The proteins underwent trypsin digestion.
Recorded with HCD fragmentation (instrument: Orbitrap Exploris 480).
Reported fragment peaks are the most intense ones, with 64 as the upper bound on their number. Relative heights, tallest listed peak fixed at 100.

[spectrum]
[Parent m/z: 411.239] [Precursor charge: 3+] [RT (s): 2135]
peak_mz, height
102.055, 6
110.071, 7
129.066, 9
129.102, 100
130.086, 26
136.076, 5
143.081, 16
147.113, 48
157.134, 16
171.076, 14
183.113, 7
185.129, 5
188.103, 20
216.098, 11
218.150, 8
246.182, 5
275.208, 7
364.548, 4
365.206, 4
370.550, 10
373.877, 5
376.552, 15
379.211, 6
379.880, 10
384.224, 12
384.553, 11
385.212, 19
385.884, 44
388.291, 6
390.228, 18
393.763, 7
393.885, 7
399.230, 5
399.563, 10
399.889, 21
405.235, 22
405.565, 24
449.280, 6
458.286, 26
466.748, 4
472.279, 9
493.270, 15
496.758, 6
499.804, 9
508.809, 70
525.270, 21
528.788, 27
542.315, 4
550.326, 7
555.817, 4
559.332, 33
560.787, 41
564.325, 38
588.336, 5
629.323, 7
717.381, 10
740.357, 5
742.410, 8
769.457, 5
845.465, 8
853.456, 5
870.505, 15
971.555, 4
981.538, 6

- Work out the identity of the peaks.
  129.102	y1-18
508.809	y8(2+)
147.113	y1
559.332	y9(2+)
130.086	y1-17
458.286	y7(2+)
405.565	prec-17(3+)
405.235	prec-18(3+)
188.103	a2
216.098	b2
499.804	y8-18(2+)
393.763	y6(2+)
550.326	y9-18(2+)
275.208	y2
449.280	y7-18(2+)
388.291	y3
102.055	Imm-E

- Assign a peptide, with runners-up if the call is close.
  NTTERLELKK
Posterior probability: 0.99

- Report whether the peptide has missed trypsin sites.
  Count: 2. Location: after R5 and K9.

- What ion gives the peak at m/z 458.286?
  The peak at m/z 458.286 is the ion y7(2+), which here means the last 7 residues (ERLELKK), charge 2+.

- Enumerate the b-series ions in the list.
  b2.

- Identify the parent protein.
  Large ribosomal subunit protein bL33 (rpmG, Q8A9A0, Bacteroides thetaiotaomicron), residues 38 to 47; the same sequence is also encoded elsewhere (other genes: 1).